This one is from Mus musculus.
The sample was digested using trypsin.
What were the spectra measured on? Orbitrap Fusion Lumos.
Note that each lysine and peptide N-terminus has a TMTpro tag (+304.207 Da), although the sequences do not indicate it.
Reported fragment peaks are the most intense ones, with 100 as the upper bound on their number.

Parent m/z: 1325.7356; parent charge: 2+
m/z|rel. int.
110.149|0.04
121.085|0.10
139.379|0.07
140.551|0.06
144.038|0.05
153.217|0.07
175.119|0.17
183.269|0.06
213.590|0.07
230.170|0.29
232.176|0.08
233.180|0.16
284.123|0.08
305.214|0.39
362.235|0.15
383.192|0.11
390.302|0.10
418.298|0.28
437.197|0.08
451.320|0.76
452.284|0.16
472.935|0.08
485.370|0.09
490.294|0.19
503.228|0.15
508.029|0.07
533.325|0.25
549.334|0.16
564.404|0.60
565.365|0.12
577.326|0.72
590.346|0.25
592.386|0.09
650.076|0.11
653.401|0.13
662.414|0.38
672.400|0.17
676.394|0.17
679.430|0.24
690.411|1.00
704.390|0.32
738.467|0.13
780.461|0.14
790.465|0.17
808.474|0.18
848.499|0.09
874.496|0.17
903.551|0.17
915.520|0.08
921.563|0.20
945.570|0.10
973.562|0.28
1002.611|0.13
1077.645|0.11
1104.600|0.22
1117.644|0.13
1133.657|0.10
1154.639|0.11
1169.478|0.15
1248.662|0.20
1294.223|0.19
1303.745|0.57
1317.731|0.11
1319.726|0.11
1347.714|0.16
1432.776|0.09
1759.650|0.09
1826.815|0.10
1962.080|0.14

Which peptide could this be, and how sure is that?
GQSLPSVMGSVPEGVLEDIK
Certainty: very strong
Other contenders: none in contention

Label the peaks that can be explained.
  284.123 PEG internal
  305.214 intact tag
  362.235 b1
  383.192 VPEG internal
  451.320 y1
  490.294 b2
  549.334 a3
  564.404 y2
  577.326 b3
  662.414 a4
  672.400 b4-H2O
  679.430 y3
  690.411 b4
  790.465 y4-H2O
  808.474 y4
  874.496 b6
  903.551 y5-H2O
  921.563 y5
  945.570 a7
  973.562 b7
  1002.611 y6-H2O
  1077.645 y7
  1104.600 b8
  1248.662 b10
  1303.745 y9
  1319.726 a11
  1347.714 b11

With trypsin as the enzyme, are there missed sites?
Missed cleavages: none.

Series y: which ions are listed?
y1, y2, y3, y4, y5, y7 and y9.

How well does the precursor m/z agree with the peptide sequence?
Calculated m/z 1325.7345 implies an error of +0.8 ppm.

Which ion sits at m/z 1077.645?
The signal at m/z 1077.645 is annotated y7: the last 7 residues (GVLEDIK), charge 1+.